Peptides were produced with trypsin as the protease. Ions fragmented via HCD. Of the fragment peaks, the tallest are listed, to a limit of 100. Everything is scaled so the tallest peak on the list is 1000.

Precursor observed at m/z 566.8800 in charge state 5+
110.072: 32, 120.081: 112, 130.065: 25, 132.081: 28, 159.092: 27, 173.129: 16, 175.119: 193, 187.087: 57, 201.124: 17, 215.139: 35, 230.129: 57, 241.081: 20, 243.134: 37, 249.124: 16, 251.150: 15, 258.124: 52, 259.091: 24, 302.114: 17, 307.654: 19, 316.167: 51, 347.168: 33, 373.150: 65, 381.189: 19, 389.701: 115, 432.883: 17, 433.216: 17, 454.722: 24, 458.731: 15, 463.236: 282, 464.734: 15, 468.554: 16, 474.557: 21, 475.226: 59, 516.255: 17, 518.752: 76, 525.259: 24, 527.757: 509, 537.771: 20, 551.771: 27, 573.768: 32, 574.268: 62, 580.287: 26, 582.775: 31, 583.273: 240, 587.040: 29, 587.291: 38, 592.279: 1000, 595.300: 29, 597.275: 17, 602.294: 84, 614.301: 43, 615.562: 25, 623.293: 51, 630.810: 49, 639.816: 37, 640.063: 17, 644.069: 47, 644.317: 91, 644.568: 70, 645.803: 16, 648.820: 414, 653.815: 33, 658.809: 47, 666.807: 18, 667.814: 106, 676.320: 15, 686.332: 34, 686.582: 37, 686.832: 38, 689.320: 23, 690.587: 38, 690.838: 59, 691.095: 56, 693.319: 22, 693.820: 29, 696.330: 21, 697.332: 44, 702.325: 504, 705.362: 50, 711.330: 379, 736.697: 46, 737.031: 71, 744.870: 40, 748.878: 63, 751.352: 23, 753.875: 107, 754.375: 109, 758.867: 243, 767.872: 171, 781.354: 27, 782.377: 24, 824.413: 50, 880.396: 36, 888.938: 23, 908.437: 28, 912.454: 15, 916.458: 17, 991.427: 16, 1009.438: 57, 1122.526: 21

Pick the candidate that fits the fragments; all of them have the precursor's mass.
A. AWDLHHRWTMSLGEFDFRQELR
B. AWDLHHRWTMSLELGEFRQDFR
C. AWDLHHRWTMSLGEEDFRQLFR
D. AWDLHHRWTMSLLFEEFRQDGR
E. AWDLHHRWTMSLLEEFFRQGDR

E fits best.

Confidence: confident, 99%
Fragment assignments: 175.119 (y1); 347.168 (y3); 475.226 (y4); 316.167 (y5^2); 389.701 (y6^2); 463.236 (y7^2); 527.757 (y8^2); 592.279 (y9^2); 648.820 (y10^2); 432.883 (y10^3); 705.362 (y11^2); 748.878 (y12^2); 736.697 (y17^3); 782.377 (y18^3); 258.124 (b2); 373.150 (b3); 623.293 (b5); 916.458 (b7); 458.731 (b7^2); 551.771 (b8^2); 602.294 (b9^2); 667.814 (b10^2); 711.330 (b11^2); 474.557 (b11^3); 767.872 (b12^2); 824.413 (b13^2); 888.938 (b14^2); 614.301 (y5-NH3); 307.654 (y5-NH3^2); 381.189 (y6-NH3^2); 908.437 (y7-NH3); 454.722 (y7-NH3^2); 518.752 (y8-H2O^2); 583.273 (y9-H2O^2); 639.816 (y10-H2O^2); 658.809 (b10-H2O^2); 702.325 (b11-H2O^2); 758.867 (b12-H2O^2); 230.129 (a2); 595.300 (a5); 173.129 (int(SL-CO)); 201.124 (int(SL)); 215.139 (int(LE-CO)); 241.081 (int(EE-H2O)); 243.134 (int(LE)); 251.150 (int(LH)); 259.091 (int(EE)); 302.114 (int(WD)); 580.287 (int(EFFR)); 110.072 (H immonium); 120.081 (F immonium); 159.092 (W immonium); 433.216 (y10^3 isotope); 737.031 (y17^3 isotope)